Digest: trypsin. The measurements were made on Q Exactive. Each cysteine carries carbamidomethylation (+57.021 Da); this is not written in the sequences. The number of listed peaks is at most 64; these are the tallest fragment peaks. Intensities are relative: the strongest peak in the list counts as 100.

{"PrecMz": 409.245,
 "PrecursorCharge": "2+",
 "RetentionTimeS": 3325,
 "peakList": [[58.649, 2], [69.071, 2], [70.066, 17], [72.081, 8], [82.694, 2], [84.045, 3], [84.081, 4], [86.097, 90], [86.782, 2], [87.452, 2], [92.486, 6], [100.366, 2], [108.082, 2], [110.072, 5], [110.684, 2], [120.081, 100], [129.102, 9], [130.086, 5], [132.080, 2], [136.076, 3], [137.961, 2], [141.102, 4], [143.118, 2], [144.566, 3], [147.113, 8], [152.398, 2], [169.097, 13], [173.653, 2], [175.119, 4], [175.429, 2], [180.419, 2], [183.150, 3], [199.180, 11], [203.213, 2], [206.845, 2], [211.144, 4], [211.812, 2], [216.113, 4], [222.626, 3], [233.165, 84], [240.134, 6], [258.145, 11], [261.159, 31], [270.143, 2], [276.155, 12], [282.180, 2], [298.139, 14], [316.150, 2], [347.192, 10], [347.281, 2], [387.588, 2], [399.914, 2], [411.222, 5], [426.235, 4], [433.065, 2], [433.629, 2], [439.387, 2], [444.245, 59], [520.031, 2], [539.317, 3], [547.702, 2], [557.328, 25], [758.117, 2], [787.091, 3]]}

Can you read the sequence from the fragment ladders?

The neutral mass calculated from the precursor m/z 409.245 and charge 2+ is 816.475 Da.

The y ions, taken from the C-terminus, build up from water plus a proton (19.018):
y1 147.113: +128.095 = K
y2 276.155: +129.042 = E
y3 347.192: +71.037 = A
y4 444.245: +97.053 = P
y5 557.328: +113.083 = L/I
MH+ exceeds the last y ion by 260.15, corresponding to a gap that fits F + L/I (order open)

Sequence with mass gaps: [260.15]LPAEK. L = Leu or Ile.

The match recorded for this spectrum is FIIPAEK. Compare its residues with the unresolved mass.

FI accounts for the 260.15 gap (calc. 260.152).
Total: 816.475 Da calculated, 816.475 Da from the precursor.

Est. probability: 99%
Explained peaks: immonium P at 70.07; immonium E-18 at 84.05; immonium K-17 at 84.08; immonium L/I at 86.10; immonium F at 120.08; y1-18 at 129.10; y1-17 at 130.09; internal PA-28 at 141.10; y1 at 147.11; internal PA at 169.10; internal IP-28 at 183.15; internal IP at 211.14; y4(2+) at 222.63; a2 at 233.17; y2-18 at 258.15; b2 at 261.16; y2 at 276.16; internal IPA at 282.18; internal PAE at 298.14; y3 at 347.19; internal IPAE at 411.22; y4-18 at 426.24; y4 at 444.25; y5-18 at 539.32; y5 at 557.33